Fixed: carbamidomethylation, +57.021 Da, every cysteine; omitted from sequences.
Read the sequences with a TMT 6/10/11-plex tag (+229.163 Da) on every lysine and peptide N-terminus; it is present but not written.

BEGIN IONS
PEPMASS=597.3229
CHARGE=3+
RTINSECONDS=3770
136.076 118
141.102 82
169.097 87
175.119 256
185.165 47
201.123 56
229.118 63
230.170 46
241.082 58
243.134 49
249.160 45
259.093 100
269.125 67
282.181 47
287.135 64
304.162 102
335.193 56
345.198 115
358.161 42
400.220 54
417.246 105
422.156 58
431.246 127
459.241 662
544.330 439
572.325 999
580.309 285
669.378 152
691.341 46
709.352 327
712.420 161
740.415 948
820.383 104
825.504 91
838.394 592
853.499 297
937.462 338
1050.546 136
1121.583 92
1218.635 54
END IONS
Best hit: DNIPALVEEYLER, secure, 99%
PTMs: only the fixed ones
Elemental formula: C77[13C]4H129N18[15N]O26
Calculated mass: 1788.9461 Da
Explained intensity: 97%
Cleavages seen: 12 of 12
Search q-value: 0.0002
Protein's organism: Rattus norvegicus
Matched peaks: 175.119 is y1; 304.162 is y2; 417.246 is y3; 580.309 is y4; 709.352 is y5; 838.394 is y6; 937.462 is y7; 1050.546 is y8; 1121.583 is y9; 1218.635 is y10; 345.198 is b1; 459.241 is b2; 572.325 is b3; 669.378 is b4; 740.415 is b5; 853.499 is b6; 287.135 is y2-NH3; 400.220 is y3-NH3; 691.341 is y5-H2O; 820.383 is y6-H2O; 431.246 is a2; 544.330 is a3; 712.420 is a5; 825.504 is a6; 141.102 is internal-PA-CO; 169.097 is internal-PA; 201.123 is internal-VE-CO; 229.118 is internal-VE; 241.082 is internal-EE-H2O; 243.134 is internal-LE; 259.093 is internal-EE; 282.181 is internal-IPA; 358.161 is internal-VEE; 422.156 is internal-EEY; 136.076 is immonium Y; 230.170 is whole tag

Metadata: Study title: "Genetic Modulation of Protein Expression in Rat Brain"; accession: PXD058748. Species sampled: Rattus norvegicus. Experimental condition: material: whole brain. Enzyme used for proteolysis: trypsin. Acquired on Orbitrap Fusion with HCD.